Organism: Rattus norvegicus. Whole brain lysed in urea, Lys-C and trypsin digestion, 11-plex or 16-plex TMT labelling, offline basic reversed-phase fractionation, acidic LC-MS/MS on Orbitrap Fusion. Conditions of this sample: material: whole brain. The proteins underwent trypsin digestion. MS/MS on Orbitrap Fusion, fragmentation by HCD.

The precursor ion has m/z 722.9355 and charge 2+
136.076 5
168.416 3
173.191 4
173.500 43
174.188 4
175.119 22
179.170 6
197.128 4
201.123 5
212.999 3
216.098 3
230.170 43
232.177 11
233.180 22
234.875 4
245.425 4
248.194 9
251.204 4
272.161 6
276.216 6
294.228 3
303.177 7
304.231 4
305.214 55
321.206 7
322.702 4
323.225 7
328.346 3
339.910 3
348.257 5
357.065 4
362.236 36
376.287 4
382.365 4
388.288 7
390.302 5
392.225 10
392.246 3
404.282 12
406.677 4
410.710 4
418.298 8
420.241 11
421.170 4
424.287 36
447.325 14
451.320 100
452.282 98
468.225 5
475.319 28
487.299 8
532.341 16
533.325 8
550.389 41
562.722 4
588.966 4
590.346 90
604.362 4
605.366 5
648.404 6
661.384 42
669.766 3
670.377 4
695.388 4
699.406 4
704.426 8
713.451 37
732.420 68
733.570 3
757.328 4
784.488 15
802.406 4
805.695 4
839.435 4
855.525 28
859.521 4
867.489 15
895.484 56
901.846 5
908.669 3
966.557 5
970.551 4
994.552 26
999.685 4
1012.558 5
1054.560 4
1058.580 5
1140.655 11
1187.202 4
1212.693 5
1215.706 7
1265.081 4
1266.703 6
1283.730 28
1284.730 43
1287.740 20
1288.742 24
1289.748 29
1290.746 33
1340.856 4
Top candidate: [TMTpro]-GLDAAYVK[TMTpro]
How sure: very high, 99%
Molecular formula: C54[13C]14H111N11[15N]4O18
Theoretical neutral mass: 1443.8583 Da
Source protein: CD99 antigen-like protein 2 (Cd99l2, Q8R1R5)
Fragment matches: y1 (451.320), b3 (590.346), b5 (732.420), b6 (895.484), whole tag (305.214), b4 (661.384), y2 (550.389), y3 (713.451), b1 (362.236), b2 (475.319), y5 (855.525), b7 (994.552), a6 (867.489), y4 (784.488), a2 (447.325), a5 (704.426), a7 (966.557), imm(Y) (136.076), y6 (970.551), internal DAAY (421.170)